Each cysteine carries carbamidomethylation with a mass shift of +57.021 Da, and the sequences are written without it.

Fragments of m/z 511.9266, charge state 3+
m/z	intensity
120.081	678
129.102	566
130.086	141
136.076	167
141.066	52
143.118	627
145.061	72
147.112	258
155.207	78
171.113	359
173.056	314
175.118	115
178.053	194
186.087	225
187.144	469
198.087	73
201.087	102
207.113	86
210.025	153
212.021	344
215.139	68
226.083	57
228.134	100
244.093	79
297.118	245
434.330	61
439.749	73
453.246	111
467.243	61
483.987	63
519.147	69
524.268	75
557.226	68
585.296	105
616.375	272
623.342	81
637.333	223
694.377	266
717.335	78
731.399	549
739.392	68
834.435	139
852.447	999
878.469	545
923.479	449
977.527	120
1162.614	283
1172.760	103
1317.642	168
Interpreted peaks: y1 +K = 147.11, y6 = 616.38, y7 +D = 731.40, y8 +F = 878.47, y9 +V = 977.53, y11 +GQ = 1162.61, b2 +N(deam)G = 173.06, b3 +A = 244.09, b6 +QGQ = 557.23, y1-18 = 129.10, y1-17 = 130.09, y12-17^2+ = 637.33, b3-18 = 226.08, a2 = 145.06, immonium F = 120.08
Best hit: N(deam)GAQGQVFDGGNKIK [0.95]
Formula: C65H104N20O23; Monoisotopic mass: 1532.7583 Da; Mass error: -0.2 ppm; Backbone bonds with an ion: 8 of 14; Protein match: Peptidase M1 membrane alanine aminopeptidase domain-containing protein (SAMN05444388_104142, A0A1M5MDU4); Protein positions: 132-146; Precursor neutral mass: 1532.758 Da; Order taken from the database: N1-G2, G5-Q6, G10-I14

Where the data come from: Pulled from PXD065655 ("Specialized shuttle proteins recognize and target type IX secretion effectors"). Species of origin: Flavobacterium johnsoniae. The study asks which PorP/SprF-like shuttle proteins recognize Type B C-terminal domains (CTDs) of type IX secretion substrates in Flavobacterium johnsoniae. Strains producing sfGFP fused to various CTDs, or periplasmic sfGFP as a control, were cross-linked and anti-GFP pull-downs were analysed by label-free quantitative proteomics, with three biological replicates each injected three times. Sample details: strain: CJ1827 (streptomycin-resistant derivative of ATCC 17061); material: cell lysate; medium: Casitone Yeast Extract (CYE); extract: anti-GFP co-immunoprecipitation after DSSO cross-linking. The peptides result from digestion with trypsin. Spectra from Q Exactive Plus. Fragment m/z values are singly charged equivalents where a charge could be assigned, and as recorded otherwise.